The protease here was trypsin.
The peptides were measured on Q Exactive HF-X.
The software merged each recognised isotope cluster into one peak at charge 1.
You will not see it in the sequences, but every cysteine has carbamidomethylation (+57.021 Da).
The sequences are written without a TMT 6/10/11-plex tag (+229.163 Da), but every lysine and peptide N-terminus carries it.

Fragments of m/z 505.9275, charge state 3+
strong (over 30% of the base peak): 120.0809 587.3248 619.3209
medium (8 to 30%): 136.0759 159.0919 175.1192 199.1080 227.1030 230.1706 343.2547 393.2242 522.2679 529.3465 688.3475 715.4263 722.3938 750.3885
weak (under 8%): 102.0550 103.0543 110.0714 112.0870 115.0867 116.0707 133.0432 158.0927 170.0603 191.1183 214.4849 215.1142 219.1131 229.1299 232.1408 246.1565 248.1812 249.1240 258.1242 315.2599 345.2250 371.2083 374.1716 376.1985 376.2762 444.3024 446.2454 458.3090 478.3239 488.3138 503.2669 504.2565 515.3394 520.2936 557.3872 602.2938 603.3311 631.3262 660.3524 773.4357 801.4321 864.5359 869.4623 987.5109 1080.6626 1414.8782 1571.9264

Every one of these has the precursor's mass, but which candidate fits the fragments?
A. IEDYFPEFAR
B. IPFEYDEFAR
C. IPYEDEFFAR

Pick A, IEDYFPEFAR. The b and y ions that match come to 8 for A, 5 for B and 4 for C.

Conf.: 0.99
Fragment matches:
102.0550: E immonium
112.0870: R-NH3 immonium
120.0809: F immonium
136.0759: Y immonium
158.0927: y1-NH3+
175.1192: y1+
191.1183: int. FA-CO
199.1080: int. PE-CO
219.1131: int. FA
227.1030: int. PE
229.1299: y2-NH3+
230.1706: intact tag
246.1565: y2+
315.2599: a1+
343.2547: b1+
374.1716: int. FPE
376.1985: y3-NH3+
393.2242: y3+
444.3024: a2+
504.2565: y4-H2O+
522.2679: y4+
587.3248: b3+
602.2938: y5-NH3+
619.3209: y5+
722.3938: a4+
750.3885: b4+